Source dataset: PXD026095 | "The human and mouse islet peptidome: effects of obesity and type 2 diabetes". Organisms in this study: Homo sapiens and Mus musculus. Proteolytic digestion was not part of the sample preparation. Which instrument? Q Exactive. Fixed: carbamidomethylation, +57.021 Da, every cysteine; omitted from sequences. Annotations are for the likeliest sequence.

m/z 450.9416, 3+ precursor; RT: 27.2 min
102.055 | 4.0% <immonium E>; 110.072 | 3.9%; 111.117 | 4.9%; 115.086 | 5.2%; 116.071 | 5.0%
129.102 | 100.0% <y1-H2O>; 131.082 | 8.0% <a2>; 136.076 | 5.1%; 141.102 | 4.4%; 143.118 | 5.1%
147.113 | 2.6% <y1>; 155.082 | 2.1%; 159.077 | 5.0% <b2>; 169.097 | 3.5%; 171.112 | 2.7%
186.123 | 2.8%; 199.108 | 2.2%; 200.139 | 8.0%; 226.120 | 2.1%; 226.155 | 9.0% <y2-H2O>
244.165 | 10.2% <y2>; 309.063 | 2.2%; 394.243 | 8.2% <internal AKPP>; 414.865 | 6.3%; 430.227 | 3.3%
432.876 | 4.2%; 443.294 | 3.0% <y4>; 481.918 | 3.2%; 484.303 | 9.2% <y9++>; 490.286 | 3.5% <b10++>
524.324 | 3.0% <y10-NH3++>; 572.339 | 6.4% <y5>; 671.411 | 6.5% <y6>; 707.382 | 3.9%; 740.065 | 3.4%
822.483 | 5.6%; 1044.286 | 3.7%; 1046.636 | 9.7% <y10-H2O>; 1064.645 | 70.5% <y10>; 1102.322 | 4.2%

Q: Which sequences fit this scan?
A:
1) SAKPPAKVEAKPK - 0.99

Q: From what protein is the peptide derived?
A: Non-histone chromosomal protein HMG-14 (HMGN1, P05114, Homo sapiens), residues 25 to 37.

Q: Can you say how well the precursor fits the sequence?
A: We calculate m/z 450.9416, so the error is -0.1 ppm.

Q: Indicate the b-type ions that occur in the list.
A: b2 and b10.